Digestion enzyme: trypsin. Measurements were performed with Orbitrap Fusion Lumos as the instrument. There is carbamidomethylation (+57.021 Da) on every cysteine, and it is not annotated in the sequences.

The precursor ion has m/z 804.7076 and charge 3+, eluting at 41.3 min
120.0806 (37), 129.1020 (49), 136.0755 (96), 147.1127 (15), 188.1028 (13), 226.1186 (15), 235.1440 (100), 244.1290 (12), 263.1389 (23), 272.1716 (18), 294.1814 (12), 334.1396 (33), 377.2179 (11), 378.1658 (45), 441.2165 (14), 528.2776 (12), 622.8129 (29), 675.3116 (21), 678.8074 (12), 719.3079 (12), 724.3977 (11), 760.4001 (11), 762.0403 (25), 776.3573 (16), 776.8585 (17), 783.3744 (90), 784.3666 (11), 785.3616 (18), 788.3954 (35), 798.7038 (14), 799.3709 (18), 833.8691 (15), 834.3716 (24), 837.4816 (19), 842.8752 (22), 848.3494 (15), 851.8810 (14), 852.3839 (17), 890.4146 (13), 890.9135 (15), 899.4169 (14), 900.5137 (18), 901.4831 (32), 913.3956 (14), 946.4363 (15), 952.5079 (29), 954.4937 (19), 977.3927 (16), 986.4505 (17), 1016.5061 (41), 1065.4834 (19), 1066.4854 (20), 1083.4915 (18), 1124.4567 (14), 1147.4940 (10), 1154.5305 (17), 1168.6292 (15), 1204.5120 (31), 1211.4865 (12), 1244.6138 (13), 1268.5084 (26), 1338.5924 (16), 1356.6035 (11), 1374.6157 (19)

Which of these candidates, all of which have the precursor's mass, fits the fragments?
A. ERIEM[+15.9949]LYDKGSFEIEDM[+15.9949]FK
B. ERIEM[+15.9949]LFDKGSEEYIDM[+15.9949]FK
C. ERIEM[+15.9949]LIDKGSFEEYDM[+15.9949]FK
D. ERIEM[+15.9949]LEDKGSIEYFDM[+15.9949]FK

The peptide is ERIEM[+15.9949]LIDKGSFEEYDM[+15.9949]FK (C). Matched ions (b and y): 8 for A, 7 for B, 15 for C and 7 for D.

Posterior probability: 0.99
Identified fragments:
y1: 147.1127
y2: 294.1814
y3: 441.2165
y5: 719.3079
y6: 848.3494
y7: 977.3927
y8: 1124.4567
y9: 1211.4865
y10: 1268.5084
b4: 528.2776
b5: 675.3116
b6: 788.3954
b7: 901.4831
b8: 1016.5061
b16++: 986.4505
y1-H2O: 129.1020
y3-CH4SO: 377.2179
y7-CH4SO: 913.3956
y9-CH4SO: 1147.4940
y10-CH4SO: 1204.5120
b6-CH4SO: 724.3977
b7-CH4SO: 837.4816
b8-CH4SO: 952.5079
a6: 760.4001
precursor-CH4SO+++: 783.3744
precursor-H2O+++: 798.7038
imm. F: 120.0806
imm. Y: 136.0755